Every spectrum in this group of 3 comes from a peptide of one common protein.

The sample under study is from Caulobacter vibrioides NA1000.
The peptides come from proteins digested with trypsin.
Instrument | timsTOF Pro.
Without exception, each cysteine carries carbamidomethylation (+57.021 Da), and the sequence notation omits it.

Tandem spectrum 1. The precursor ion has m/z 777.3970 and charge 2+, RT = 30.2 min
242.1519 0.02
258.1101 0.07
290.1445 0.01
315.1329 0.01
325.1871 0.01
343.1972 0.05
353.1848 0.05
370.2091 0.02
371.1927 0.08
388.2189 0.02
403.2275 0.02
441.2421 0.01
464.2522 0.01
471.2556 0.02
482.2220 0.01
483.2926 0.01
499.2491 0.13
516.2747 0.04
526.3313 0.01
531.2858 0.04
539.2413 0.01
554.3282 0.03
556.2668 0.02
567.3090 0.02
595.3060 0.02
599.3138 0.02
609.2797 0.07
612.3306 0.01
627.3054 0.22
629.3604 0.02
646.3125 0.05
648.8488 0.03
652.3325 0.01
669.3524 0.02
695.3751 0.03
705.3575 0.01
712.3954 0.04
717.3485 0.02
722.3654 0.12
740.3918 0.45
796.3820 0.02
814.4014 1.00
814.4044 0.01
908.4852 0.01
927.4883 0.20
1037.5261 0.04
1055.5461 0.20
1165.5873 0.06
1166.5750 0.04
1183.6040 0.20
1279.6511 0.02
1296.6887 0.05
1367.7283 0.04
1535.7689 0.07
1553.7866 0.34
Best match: ADALQQLPADQIDR, confident
Assigned peaks: 290.1445 y2+; 403.2275 y3+; 531.2858 y4+; 646.3125 y5+; 717.3485 y6+; 814.4044 y7+; 927.4883 y8+; 464.2522 y8++; 1055.5461 y9+; 1183.6040 y10+; 1296.6887 y11+; 648.8488 y11++; 1367.7283 y12+; 258.1101 b3+; 371.1927 b4+; 499.2491 b5+; 627.3054 b6+; 740.3918 b7+; 908.4852 b9+; 796.3820 y7-H2O+; 1037.5261 y9-H2O+; 1165.5873 y10-H2O+; 1166.5750 y10-NH3+; 1279.6511 y11-NH3+; 353.1848 b4-H2O+; 482.2220 b5-NH3+; 343.1972 a4+; 471.2556 a5+; 599.3138 a6+; 712.3954 a7+; 1553.7866 p+; 242.1519 int LQ; 370.2091 int LQQ; 441.2421 int ALQQ; 483.2926 int LQQL

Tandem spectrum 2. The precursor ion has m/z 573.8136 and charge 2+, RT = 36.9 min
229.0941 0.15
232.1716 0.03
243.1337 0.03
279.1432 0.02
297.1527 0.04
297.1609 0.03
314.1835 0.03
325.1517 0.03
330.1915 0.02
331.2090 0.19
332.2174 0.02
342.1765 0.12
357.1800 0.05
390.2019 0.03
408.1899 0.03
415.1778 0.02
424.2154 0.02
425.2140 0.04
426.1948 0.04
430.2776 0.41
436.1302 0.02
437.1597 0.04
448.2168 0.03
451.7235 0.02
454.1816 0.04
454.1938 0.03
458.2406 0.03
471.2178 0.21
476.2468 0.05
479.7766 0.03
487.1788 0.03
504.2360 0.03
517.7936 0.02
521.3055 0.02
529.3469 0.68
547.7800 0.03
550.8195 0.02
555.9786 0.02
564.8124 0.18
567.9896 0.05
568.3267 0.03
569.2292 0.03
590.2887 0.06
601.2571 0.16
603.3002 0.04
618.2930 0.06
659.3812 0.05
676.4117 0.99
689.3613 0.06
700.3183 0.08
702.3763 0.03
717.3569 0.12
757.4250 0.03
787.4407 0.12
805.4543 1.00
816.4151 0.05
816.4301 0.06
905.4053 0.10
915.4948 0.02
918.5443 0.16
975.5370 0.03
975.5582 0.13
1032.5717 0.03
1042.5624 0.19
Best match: NGGLEFVVVGR, confident
Assigned peaks: 331.2090 y3+; 430.2776 y4+; 529.3469 y5+; 676.4117 y6+; 805.4543 y7+; 918.5443 y8+; 975.5582 y9+; 1032.5717 y10+; 229.0941 b3+; 342.1765 b4+; 471.2178 b5+; 618.2930 b6+; 717.3569 b7+; 816.4301 b8+; 915.4948 b9+; 314.1835 y3-NH3+; 659.3812 y6-NH3+; 330.1915 y6-NH3++; 787.4407 y7-H2O+; 479.7766 y9-NH3++; 325.1517 b4-NH3+; 454.1938 b5-NH3+; 601.2571 b6-NH3+; 700.3183 b7-NH3+; 689.3613 a7+; 564.8124 p-H2O++; 243.1337 int LE; 357.1800 int GGLE; 390.2019 int LEF

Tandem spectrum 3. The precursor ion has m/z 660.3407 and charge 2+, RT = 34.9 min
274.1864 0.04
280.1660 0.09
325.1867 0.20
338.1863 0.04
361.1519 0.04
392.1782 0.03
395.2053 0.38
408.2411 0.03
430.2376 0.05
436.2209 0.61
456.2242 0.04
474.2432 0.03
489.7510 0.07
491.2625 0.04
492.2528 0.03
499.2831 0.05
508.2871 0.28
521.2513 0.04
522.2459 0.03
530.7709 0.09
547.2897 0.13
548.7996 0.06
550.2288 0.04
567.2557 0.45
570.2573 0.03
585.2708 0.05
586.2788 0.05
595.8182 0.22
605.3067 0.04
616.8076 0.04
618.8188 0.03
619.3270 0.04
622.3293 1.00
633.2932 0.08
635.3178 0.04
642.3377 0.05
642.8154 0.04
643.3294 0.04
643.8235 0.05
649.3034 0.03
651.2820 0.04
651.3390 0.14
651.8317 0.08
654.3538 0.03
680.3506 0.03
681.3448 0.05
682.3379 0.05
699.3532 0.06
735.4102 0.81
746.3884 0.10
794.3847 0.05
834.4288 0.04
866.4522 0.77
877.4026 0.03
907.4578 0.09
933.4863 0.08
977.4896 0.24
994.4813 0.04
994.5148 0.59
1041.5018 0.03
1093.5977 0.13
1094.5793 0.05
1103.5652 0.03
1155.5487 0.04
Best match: EPVQMINLGYR, confident
Assigned peaks: 338.1863 y2+; 395.2053 y3+; 508.2871 y4+; 622.3293 y5+; 735.4102 y6+; 866.4522 y7+; 994.5148 y8+; 1093.5977 y9+; 547.2897 y9++; 595.8182 y10++; 585.2708 b5+; 491.2625 y4-NH3+; 605.3067 y5-NH3+; 977.4896 y8-NH3+; 436.2209 b4-H2O+; 567.2557 b5-H2O+; 680.3506 b6-H2O+; 794.3847 b7-H2O+; 907.4578 b8-H2O+; 651.3390 p-H2O++; 651.8317 p-NH3++; 325.1867 int PVQ; 456.2242 int PVQM

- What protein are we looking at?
  TonB-dependent receptor (CCNA_00858, A0A0H3C6P3).

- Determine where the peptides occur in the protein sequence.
  ADALQQLPADQIDR (129-142), NGGLEFVVVGR (579-589), EPVQMINLGYR (657-667).

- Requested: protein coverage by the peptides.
  Sequence coverage is 5% (36 of 737 residues).